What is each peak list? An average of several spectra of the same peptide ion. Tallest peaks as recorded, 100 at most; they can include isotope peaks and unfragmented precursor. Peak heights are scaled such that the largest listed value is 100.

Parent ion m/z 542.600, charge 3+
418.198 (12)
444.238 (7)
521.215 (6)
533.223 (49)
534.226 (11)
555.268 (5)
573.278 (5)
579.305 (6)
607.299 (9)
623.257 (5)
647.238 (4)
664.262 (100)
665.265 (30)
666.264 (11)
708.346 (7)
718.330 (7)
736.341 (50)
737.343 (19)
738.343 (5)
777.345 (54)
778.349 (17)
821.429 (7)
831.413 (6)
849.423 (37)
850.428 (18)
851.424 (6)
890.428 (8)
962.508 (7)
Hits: {"SKDIYEILMDENR": "very high, 99%"}
Mods: none
Calculated mass: 1624.7767 Da
Backbone bonds with an ion: 7 of 12
Interpreted peaks:
| m/z | ion |
|---|---|
| 418.198 | y3 |
| 444.238 | b4 |
| 521.215 | DIYE internal |
| 533.223 | y4 |
| 534.226 | y4 M+1 |
| 579.305 | a5 |
| 607.299 | b5 |
| 647.238 | y5-17 |
| 664.262 | y5 |
| 665.265 | y5 M+1 |
| 666.264 | y5 M+2 |
| 708.346 | a6 |
| 718.330 | b6-18 |
| 736.341 | b6 |
| 737.343 | b6 M+1 |
| 738.343 | b6 M+2 |
| 777.345 | y6 |
| 778.349 | y6 M+1 |
| 821.429 | a7 |
| 831.413 | b7-18 |
| 849.423 | b7 |
| 850.428 | b7 M+1 |
| 851.424 | b7 M+2 |
| 890.428 | y7 |
| 962.508 | b8 |

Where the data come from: The specimen is from Zea mays. Ion dissociation was performed by CID.